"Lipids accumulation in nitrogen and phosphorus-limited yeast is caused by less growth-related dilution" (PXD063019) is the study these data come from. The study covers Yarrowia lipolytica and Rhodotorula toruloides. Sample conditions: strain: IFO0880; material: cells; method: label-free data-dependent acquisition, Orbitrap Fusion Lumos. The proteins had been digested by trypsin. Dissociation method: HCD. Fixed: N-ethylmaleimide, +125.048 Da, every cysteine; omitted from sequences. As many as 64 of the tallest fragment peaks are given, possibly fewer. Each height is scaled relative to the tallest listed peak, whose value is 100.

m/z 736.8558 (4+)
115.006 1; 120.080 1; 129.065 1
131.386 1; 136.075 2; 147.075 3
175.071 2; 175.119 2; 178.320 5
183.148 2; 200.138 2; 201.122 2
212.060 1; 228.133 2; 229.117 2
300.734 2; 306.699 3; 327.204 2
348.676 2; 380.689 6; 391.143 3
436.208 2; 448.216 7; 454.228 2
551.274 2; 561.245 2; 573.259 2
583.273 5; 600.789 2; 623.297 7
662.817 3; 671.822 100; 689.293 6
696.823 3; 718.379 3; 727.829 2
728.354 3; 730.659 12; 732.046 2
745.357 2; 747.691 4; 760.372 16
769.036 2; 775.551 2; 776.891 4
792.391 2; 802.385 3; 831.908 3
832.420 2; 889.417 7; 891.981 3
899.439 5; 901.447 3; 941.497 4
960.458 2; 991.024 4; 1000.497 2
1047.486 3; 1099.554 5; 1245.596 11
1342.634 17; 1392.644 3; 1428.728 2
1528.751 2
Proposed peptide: SSTDLSLPHNPDQPLPPTSAEPTYHSR - 90%
Formula: C127H194N36O45; Monoisotopic mass: 2943.3999 Da; Matched intensity: 70%; Bond coverage: 12 of 26; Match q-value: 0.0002
Peak identities: 175.119 y1 +R; 760.372 y6; 380.689 y6^2+; 889.417 y7 +E; 960.458 y8 +A; 1047.486 y9 +S; 1245.596 y11 +PT; 623.297 y11^2+; 1342.634 y12 +P; 671.822 y12^2+; 448.216 y12^3+; 728.354 y13^2+ +L; 776.891 y14^2+ +P; 747.691 y20^3+; 175.071 b2 +SS; 391.143 b4 +TD; 1392.644 b13; 696.823 b13^2+; 745.357 b14^2+ +P; 436.208 y7-H2O^2+; 662.817 y12-H2O^2+; 831.908 y15-H2O^2+; 573.259 b6-H2O; 147.075 a2; 201.122 internal LS; 229.117 internal DL; 454.228 internal DQPL; 583.273 internal PPTSAE; 136.075 immonium Y